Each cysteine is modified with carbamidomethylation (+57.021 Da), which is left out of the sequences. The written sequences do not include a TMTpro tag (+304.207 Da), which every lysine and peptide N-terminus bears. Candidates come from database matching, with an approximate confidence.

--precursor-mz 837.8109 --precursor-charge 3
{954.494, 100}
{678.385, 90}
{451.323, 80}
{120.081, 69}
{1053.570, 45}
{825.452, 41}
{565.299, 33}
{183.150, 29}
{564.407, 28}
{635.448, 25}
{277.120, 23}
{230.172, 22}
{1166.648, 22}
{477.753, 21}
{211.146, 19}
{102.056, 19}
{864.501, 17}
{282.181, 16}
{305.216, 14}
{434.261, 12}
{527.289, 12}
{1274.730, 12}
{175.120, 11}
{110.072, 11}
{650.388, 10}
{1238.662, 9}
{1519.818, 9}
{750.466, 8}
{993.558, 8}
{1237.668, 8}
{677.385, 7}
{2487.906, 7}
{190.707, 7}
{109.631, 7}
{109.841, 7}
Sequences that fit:
1. EMIFEVLAPLAENDAIK [0.99]
Formula: C102[13C]14H189N21[15N]4O33S
Backbone bonds with an ion: 13 of 16
Observed mass: 2510.411 Da
Order not fixed by the main ion series: P9-A11, E12-N13
Peak assignments: 102.06 immonium E, 120.08 immonium F, 183.15 PL-CO internal, 211.15 PL internal, 277.12 FE internal, 282.18 LAP internal, 305.22 cleaved tag, 434.26 b1, 451.32 y1, 564.41 y2, 565.30 b2, 635.45 y3, 650.39 a3, 678.39 b3, 750.47 y4, 825.45 b4, 954.49 b5, 993.56 y6, 1053.57 b6, 1166.65 b7, 1274.73 y9

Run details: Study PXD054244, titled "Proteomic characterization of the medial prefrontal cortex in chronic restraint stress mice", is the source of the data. The sample under study is from Mus musculus. Sample details: material: medial prefrontal cortex. The digest was prepared with trypsin. Mass spectrometer: Orbitrap Fusion Lumos.